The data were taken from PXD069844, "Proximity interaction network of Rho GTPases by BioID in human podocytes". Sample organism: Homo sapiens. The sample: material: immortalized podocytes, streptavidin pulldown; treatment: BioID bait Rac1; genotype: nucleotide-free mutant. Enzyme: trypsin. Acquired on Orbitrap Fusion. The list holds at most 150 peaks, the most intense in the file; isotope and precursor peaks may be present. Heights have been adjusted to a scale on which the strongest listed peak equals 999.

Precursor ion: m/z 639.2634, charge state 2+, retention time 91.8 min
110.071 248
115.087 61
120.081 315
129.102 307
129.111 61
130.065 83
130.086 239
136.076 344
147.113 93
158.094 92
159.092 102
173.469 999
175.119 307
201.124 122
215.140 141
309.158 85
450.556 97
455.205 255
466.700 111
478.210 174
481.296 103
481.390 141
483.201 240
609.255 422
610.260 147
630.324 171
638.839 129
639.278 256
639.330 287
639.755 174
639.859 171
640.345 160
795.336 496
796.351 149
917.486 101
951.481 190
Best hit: [-17.0265]-QYAHWMAAC[+58.0055]R
Confidence in the match: 0.99
Elemental formula: C56H76N16O15S2
Calculated monoisotopic mass: 1276.5117 Da
Error: +0.4 ppm
Protein: Fermitin family homolog 2 (FERMT2, Q96AC1)
Precursor neutral mass: 1276.512 Da
Residues the ladder does not order: Q1-A3, A7-C9
Fragment assignments:
110.071: immonium H
136.076: immonium Y
158.094: y1-NH3
159.092: immonium W
175.119: y1
455.205: a4
466.700: y7++
478.210: y4
483.201: b4
609.255: y5
610.260: y5 13C
795.336: y6